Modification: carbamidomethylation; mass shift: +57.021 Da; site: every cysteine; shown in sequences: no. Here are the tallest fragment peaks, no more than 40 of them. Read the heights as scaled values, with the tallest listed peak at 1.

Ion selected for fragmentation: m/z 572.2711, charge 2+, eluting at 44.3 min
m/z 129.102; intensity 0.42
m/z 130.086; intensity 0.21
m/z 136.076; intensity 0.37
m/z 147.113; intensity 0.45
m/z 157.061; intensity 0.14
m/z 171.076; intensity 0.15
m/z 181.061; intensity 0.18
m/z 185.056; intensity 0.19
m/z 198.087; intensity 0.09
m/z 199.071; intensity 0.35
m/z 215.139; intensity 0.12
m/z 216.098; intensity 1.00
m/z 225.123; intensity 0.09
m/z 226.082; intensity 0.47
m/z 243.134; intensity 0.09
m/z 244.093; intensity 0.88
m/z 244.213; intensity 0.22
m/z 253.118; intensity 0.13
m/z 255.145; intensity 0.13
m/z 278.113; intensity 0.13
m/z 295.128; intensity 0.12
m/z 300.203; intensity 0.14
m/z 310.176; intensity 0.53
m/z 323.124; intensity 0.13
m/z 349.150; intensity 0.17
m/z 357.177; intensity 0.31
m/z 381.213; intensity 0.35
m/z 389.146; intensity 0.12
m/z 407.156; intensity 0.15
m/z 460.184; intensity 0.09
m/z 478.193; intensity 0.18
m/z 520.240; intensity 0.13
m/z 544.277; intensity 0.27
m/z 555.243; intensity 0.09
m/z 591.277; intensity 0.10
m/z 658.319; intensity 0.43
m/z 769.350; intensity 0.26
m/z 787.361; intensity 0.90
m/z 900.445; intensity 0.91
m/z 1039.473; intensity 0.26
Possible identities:
- NELENYAYK (very high)
Modifications: none | Monoisotopic mass: 1142.5244 Da | Error: +2.8 ppm | Explained intensity: 78% | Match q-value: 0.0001 | Measured neutral mass: 1142.528 Da | Order taken from the database: N1-E2
Assignments:
m/z 129.102; intensity 0.42; ann y1-H2O
m/z 130.086; intensity 0.21; ann y1-NH3
m/z 136.076; intensity 0.37; ann Y immonium
m/z 147.113; intensity 0.45; ann y1
m/z 157.061; intensity 0.14; ann none
m/z 171.076; intensity 0.15; ann none
m/z 181.061; intensity 0.18; ann none
m/z 185.056; intensity 0.19; ann none
m/z 198.087; intensity 0.09; ann none
m/z 199.071; intensity 0.35; ann none
m/z 215.139; intensity 0.12; ann EL-CO internal
m/z 216.098; intensity 1.00; ann a2
m/z 225.123; intensity 0.09; ann EL-H2O internal
m/z 226.082; intensity 0.47; ann b2-H2O
m/z 243.134; intensity 0.09; ann EL internal
m/z 244.093; intensity 0.88; ann b2
m/z 244.213; intensity 0.22; ann none
m/z 253.118; intensity 0.13; ann none
m/z 255.145; intensity 0.13; ann none
m/z 278.113; intensity 0.13; ann NY internal
m/z 295.128; intensity 0.12; ann none
m/z 300.203; intensity 0.14; ann none
m/z 310.176; intensity 0.53; ann y2
m/z 323.124; intensity 0.13; ann none
m/z 349.150; intensity 0.17; ann NYA internal
m/z 357.177; intensity 0.31; ann b3
m/z 381.213; intensity 0.35; ann y3
m/z 389.146; intensity 0.12; ann ENY-H2O internal
m/z 407.156; intensity 0.15; ann ENY internal
m/z 460.184; intensity 0.09; ann none
m/z 478.193; intensity 0.18; ann ENYA internal
m/z 520.240; intensity 0.13; ann LENY internal
m/z 544.277; intensity 0.27; ann y4
m/z 555.243; intensity 0.09; ann none
m/z 591.277; intensity 0.10; ann none
m/z 658.319; intensity 0.43; ann y5
m/z 769.350; intensity 0.26; ann y6-H2O
m/z 787.361; intensity 0.90; ann y6
m/z 900.445; intensity 0.91; ann y7
m/z 1039.473; intensity 0.26; ann none

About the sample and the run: The sample was taken from Entamoeba histolytica HM-1:IMSS. Sample conditions: strain: HM-1:IMSS; material: trophozoites; genotype: empty vector (pEhEx-HA mock); treatment: DSP crosslinking; medium: BIS medium; extract: anti-HA co-immunoprecipitation eluate. Proteins were subjected to digestion with trypsin. Recorded on Orbitrap Fusion Lumos.